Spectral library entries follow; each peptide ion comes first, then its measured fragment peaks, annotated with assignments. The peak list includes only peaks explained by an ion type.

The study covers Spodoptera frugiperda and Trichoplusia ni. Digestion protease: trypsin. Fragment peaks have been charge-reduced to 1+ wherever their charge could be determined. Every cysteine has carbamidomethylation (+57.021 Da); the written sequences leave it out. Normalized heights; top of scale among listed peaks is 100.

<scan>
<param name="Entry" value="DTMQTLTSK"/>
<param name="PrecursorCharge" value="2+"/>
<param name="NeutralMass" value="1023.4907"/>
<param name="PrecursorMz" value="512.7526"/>
<mass_to_charge>129.10 130.09 147.11 189.09 199.07 217.08 234.15 260.11 330.11 335.19 404.72 448.28 549.33 659.38 660.36 677.39 790.42 808.42</mass_to_charge>
<i>6 5 18 62 6 36 25 17 10 38 17 26 64 8 39 89 6 100</i>
<label>"y_1-H2O" "y_1-NH3" "y_1" "a_2" "b_2-H2O" "b_2" "y_2" "int(MQ)" "b_3-H2O" "y_3" "y_7++" "y_4" "y_5" "y_6-H2O" "y_6-NH3" "y_6" "y_7-H2O" "y_7"</label>
</scan>
Confidence: confident

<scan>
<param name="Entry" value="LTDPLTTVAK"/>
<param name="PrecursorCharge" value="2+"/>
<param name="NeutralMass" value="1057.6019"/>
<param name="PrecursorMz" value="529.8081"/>
<mass_to_charge>129.10 130.09 147.11 187.15 197.13 215.14 312.15 365.23 519.32 632.39 729.45 844.48 945.53</mass_to_charge>
<i>20 8 23 39 6 26 16 24 9 7 100 85 34</i>
<label>"y_1-H2O" "y_1-NH3" "y_1" "a_2" "b_2-H2O" "b_2" "b_3-H2O" "y_7++" "y_5" "y_6" "y_7" "y_8" "y_9"</label>
</scan>
Confidence: confident